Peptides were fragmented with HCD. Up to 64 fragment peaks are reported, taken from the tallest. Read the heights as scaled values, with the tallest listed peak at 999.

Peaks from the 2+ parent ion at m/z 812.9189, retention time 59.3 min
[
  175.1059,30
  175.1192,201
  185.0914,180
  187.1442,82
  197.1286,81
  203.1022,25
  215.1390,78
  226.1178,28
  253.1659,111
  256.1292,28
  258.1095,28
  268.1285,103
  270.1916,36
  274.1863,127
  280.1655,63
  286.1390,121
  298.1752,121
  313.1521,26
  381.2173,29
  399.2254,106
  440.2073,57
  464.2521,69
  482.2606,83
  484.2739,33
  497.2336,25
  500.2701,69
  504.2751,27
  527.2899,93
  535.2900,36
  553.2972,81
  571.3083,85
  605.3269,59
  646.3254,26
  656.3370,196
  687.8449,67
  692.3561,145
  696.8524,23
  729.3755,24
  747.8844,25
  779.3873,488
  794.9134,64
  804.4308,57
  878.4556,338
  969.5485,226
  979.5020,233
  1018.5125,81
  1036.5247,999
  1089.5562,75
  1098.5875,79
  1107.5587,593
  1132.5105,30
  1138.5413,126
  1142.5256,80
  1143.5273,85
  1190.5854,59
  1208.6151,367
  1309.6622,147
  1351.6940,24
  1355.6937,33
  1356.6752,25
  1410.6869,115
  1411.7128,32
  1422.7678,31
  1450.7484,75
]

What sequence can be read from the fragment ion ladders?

The precursor ion (m/z 812.9189, charge 2+) has a neutral mass of 1623.823 Da.

The y series is read from the C-terminus and starts from water plus a proton (19.018):
y1 175.1192: +156.1014 = R
y2 274.1863: +99.0671 = V
y4 504.2751: +230.0888 = possibly E + T (order not shown)
y5 605.3269: +101.0518 = T
y6 692.3561: +87.0292 = S
y7 779.3873: +87.0312 = S
y8 878.4556: +99.0683 = V
y9 979.5020: +101.0464 = T
y10 1036.5247: +57.0227 = G
y11 1107.5587: +71.0340 = A
y12 1208.6151: +101.0564 = T
y13 1309.6622: +101.0471 = T
Beyond the last y ion, up to the whole peptide (MH+): 315.17 = an open gap

That gives {315.17}TTAGTVSST{230.0888}VR; these steps do not settle the rest.

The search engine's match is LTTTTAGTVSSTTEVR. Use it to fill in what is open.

315.17: LTT, 315.179 by calculation
230.0888: TE, 230.090 by calculation
Calculated mass 1623.832 Da; observed 1623.823 Da.

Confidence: very strong
Peak labels:
m/z 175.1059: int TT-CO
m/z 175.1192: y1
m/z 185.0914: int TT-H2O
m/z 187.1442: a2
m/z 197.1286: b2-H2O
m/z 203.1022: int TT
m/z 215.1390: b2
m/z 274.1863: y2
m/z 298.1752: b3-H2O
m/z 399.2254: b4-H2O
m/z 500.2701: b5-H2O
m/z 504.2751: y4
m/z 571.3083: b6-H2O
m/z 605.3269: y5
m/z 646.3254: y13-H2O²⁺
m/z 692.3561: y6
m/z 696.8524: y14-H2O²⁺
m/z 729.3755: b8-H2O
m/z 779.3873: y7
m/z 878.4556: y8
m/z 979.5020: y9
m/z 1018.5125: y10-H2O
m/z 1036.5247: y10
m/z 1089.5562: y11-H2O
m/z 1107.5587: y11
m/z 1190.5854: y12-H2O
m/z 1208.6151: y12
m/z 1309.6622: y13
m/z 1410.6869: y14